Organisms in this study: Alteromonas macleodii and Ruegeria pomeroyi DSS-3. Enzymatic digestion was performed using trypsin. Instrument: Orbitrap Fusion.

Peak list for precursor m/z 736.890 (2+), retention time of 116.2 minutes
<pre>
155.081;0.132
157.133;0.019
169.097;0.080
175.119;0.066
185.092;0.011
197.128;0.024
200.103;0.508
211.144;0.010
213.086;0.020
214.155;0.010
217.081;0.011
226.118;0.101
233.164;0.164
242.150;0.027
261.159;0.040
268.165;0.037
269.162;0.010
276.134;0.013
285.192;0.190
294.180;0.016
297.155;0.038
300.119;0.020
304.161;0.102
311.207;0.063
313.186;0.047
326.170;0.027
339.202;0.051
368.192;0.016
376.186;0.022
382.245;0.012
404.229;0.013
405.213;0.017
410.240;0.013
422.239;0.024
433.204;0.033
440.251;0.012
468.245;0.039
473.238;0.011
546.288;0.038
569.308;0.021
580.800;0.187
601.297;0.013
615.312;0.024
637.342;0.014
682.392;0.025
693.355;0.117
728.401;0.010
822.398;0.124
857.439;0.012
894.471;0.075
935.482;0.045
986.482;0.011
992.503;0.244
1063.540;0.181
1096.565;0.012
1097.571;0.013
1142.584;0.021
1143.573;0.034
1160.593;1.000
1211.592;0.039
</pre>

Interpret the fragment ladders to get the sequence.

A precursor at m/z 736.890 with charge 2+ means a neutral mass of 1471.765 Da.

y ions in order from the C-terminus, measured from water plus a proton (19.018):
y1 175.119: +156.101 = R
y2 304.161: +129.042 = E
y3 433.204: +129.043 = E
y4 546.288: +113.084 = L/I
y5 693.355: +147.067 = F
y6 822.398: +129.043 = E
y7 935.482: +113.084 = L/I
y8 992.503: +57.021 = G
y9 1063.540: +71.037 = A
y10 1160.593: +97.053 = P
Interval from the last y ion to the full peptide (MH+): 312.18 = a gap, left open

Take a proton (1.007) as the start and read the b series from the N-terminus:
b 200.103: +199.096 = perhaps A + Q (order unknown)
b 313.186: +113.083 = L/I
b 410.240: +97.054 = P

What the steps support is <199.096>LPAGLEFLEER; they leave the rest open. I and L are not distinguished.

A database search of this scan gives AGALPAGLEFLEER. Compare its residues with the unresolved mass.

The gap of 199.096 is AGA, calculated 199.096.
The peptide's calculated mass is 1471.767 Da.

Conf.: very high, 99%
Fragment assignments:
internal PA 169.097
y1 175.119
b3 200.103
internal LP 211.144
internal PAG 226.118
internal GAL 242.150
a4 285.192
y2 304.161
b4 313.186
internal GALP 339.202
a5 382.245
b5 410.240
y3 433.204
y7^2+ 468.245
y4 546.288
y10^2+ 580.800
internal PAGLEF 615.312
y11^2+ 637.342
y5 693.355
y6 822.398
y7 935.482
y8 992.503
y9 1063.540
y10-18 1142.584
y10-17 1143.573
y10 1160.593
Likely co-fragmented peptide: FIDTTPDLFQFK, 2+, precursor 736.38. Ions: b2 261.159, y2 294.180, b3 376.186, y3 422.239, y4 569.308, y5 682.392, y7 894.471, y9 1096.565, y10 1211.592